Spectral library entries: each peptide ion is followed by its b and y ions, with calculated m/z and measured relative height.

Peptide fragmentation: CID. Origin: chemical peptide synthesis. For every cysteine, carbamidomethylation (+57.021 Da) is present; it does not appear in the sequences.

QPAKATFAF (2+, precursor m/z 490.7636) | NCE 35
166.0863	100	y1
213.1290	2	b4++
226.1186	5	b2
237.1234	45	y2
297.1557	4	b3
299.1714	1	b6++
342.6894	3	y6++
378.2080	39	y7++
384.1918	44	y3
408.2242	57	b8++
425.2507	6	b4
426.7343	8	y8++
485.2395	2	y4
556.2766	44	y5
597.3355	2	b6
684.3715	12	y6
744.4039	4	b7
755.4086	6	y7
815.4410	11	b8
852.4614	3	y8

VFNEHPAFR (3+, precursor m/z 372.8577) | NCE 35
175.1190	1	y1
245.6423	6	y4++
247.1441	10	b2
314.1479	6	b5++
314.1717	6	y5++
322.1874	1	y2
361.1870	1	b3
378.6930	1	y6++
393.2245	1	y3
398.1928	1	b7++
435.7145	100	y7++
471.7271	1	b8++
490.2296	5	b4
490.2773	5	y4
509.2487	70	y8++
627.2885	3	b5
627.3362	3	y5
756.3787	1	y6

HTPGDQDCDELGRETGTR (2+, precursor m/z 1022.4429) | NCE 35
333.1881	1	y3
336.1666	1	b3
393.1881	3	b4
434.2358	19	y4
508.2150	17	b5
509.7674	4	y9++
563.2784	11	y5
567.2809	2	y10++
578.2040	1	b10++
634.7460	1	b11++
636.2736	8	b6
647.2962	18	y11++
663.2568	3	b12++
719.3795	1	y6
751.3005	31	b7
768.8390	41	y13++
776.4009	5	y7
826.3525	5	y14++
856.3525	1	b15++
889.4850	34	y8
903.3896	100	y16++
911.3312	5	b8
935.3870	9	b17++
953.9134	12	y17++
1018.5276	1	y9
1026.3582	1	b9
1133.5546	2	y10
1155.4008	16	b10
1268.4849	2	b11
1293.5852	52	y11
1325.5062	1	b12
1408.6122	5	y12
1481.6074	2	b13
1536.6707	23	y13
1610.6500	15	b14
1651.6976	1	y14
1711.6976	2	b15
1768.7191	1	b16
1805.7719	1	y16
1869.7668	1	b17
1906.8196	1	y17

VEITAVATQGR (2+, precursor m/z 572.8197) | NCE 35
175.1190	3	y1
229.1183	25	b2
232.1404	17	y2
316.1797	1	y6++
342.2024	16	b3
360.1990	25	y3
402.2221	1	y8++
443.2500	16	b4
458.7642	21	y9++
461.2467	69	y4
514.2871	55	b5
523.2855	3	y10++
532.2838	97	y5
613.3555	53	b6
631.3522	100	y6
684.3926	43	b7
702.3893	40	y7
785.4404	16	b8
803.4370	53	y8
913.4989	25	b9
916.5211	45	y9
970.5204	6	b10
1045.5636	1	y10

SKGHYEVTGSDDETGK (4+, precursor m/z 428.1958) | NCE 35
137.0815	1	b3++
137.4097	1	b4+++
147.1128	8	y1
153.0946	1	y3++
204.1343	16	y2
205.6110	3	b4++
216.1343	8	b2
217.6159	8	y4++
267.8012	2	b7+++
273.1557	2	b3
275.1294	28	y5++
287.1426	3	b5++
301.4837	3	b8+++
305.1819	85	y3
320.4909	2	b9+++
332.6429	46	y6++
349.5016	39	b10+++
351.6639	6	b6++
376.1589	14	y7++
387.8439	63	b11+++
401.1981	22	b7++
410.2146	100	b4
434.2245	79	y4
451.7220	27	b8++
455.1935	4	y9++
469.2004	60	b13+++
480.2327	58	b9++
498.8830	7	y14+++
502.8830	28	b14+++
523.7487	55	b10++
541.5813	10	y15+++
549.2515	65	y5
569.2490	13	y11++
573.2780	13	b5
581.2622	63	b11++
638.7756	25	b12++
664.2784	17	y6
702.3206	2	b6
703.2969	6	b13++
719.3101	1	y13++
747.8208	1	y14++
751.3104	1	y7
782.3315	1	b15++
801.3890	1	b7
1137.4906	1	y11
1161.5171	1	b11

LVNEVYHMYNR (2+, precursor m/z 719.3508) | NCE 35
213.1598	3	b2
289.1619	7	y2
327.2027	7	b3
360.6660	3	y5++
428.2216	5	b7++
442.1976	10	y6++
452.2252	24	y3
456.2453	22	b4
491.7318	12	y7++
555.3137	17	b5
556.2531	13	y8++
575.2735	5	b9++
583.2657	41	y4
613.2746	78	y9++
632.2950	8	b10++
662.8088	24	y10++
855.4359	20	b7
883.3879	100	y6
982.4564	31	y7
986.4764	18	b8
1111.4989	10	y8
1149.5398	7	b9
1225.5419	19	y9
1263.5826	6	b10
1324.6102	1	y10

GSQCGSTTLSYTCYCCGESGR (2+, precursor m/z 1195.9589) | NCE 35
433.1500	1	b4
448.2150	1	y4
490.1714	1	b5
505.2365	5	y5
577.2035	1	b6
625.2234	1	y10++
665.2672	14	y6
678.2512	1	b7
750.2711	1	y12++
779.2988	1	b8
825.2978	26	y7
857.3369	8	y14++
892.3829	9	b9
907.8608	1	y15++
951.3768	1	y16++
979.4149	5	b10
979.8875	5	y17++
988.3611	24	y8
1059.9028	12	y18++
1123.9321	6	y19++
1142.4783	8	b11
1148.3917	35	y9
1167.4481	2	y20++
1243.5260	4	b12
1249.4395	61	y10
1403.5566	3	b13
1412.5028	41	y11
1499.5348	100	y12
1566.6199	4	b14
1612.6189	27	y13
1713.6665	18	y14
1726.6505	3	b15
1814.7142	9	y15
1886.6813	2	b16
1901.7462	4	y16
1943.7026	1	b17
1958.7677	6	y17

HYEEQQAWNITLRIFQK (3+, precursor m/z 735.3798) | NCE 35
268.1656	1	y4++
275.1714	2	y2
280.1110	1	b4++
301.1295	19	b2
344.1403	2	b5++
346.2161	1	y5++
402.7581	1	y6++
408.1696	3	b6++
422.2398	5	y3
430.1721	2	b3
443.6881	3	b7++
453.2820	3	y7++
509.8240	3	y8++
535.3239	3	y4
536.7278	4	b8++
559.2147	7	b4
566.8455	6	y9++
593.7493	3	b9++
650.2913	9	b10++
659.8851	8	y10++
687.2733	7	b5
691.4250	8	y5
695.4037	6	y11++
757.3572	1	b12++
759.4330	10	y12++
804.5090	7	y6
815.3318	15	b6
823.4623	10	y13++
835.4077	13	b13++
886.3690	24	b7
887.9836	29	y14++
891.9497	13	b14++
905.5567	24	y7
952.5049	100	y15++
965.4839	21	b15++
1018.6407	9	y8
1029.5132	30	b16++
1072.4482	5	b8
1132.6837	11	y9
1186.4912	5	b9
1299.5753	2	b10
1318.7631	4	y10
1389.8002	1	y11
1400.6229	1	b11
1513.7070	1	b12
1517.8588	1	y12
1645.9172	1	y13
1774.9598	1	y14